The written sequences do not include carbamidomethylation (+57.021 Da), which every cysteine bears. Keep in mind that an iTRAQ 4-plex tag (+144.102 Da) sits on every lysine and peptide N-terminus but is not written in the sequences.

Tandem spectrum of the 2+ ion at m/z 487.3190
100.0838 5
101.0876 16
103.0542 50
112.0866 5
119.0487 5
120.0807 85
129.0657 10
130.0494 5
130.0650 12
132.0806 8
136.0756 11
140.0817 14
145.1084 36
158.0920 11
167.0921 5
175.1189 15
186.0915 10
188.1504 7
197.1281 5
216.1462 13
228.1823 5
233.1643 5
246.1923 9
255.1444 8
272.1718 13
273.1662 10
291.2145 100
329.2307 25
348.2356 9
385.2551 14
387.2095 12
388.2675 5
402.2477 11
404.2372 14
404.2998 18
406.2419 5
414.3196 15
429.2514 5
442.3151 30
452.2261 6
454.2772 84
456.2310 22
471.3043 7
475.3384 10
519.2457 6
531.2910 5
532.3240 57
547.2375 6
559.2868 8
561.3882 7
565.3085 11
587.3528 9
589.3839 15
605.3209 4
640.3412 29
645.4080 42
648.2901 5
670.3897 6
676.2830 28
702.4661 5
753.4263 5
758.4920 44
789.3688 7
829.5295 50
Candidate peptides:
1. ALLFIPR (0.99)
Mods: only the fixed ones
Share of listed intensity explained: 40%
Bonds covered: 6 of 6
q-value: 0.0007
Ions assigned: immonium R-NH3 112.0866, immonium F 120.0807, whole tag 145.1084, y1-NH3 158.0920, y1 175.1189, a1 188.1504, b1 216.1462, y2-NH3 255.1444, y2 272.1718, b2 329.2307, y3 385.2551, a3 414.3196, b3 442.3151, y4 532.3240, a4 561.3882, b4 589.3839, y5 645.4080, b5 702.4661, y6 758.4920

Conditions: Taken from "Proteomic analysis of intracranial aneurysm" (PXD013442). Taxonomy: Homo sapiens. Conditions of this sample: material: brain vessel tissue; groups in itraq mix: control and three intracranial aneurysm subgroups (pooled). For digestion, trypsin was used. Instrument: LTQ Orbitrap; fragmentation: HCD.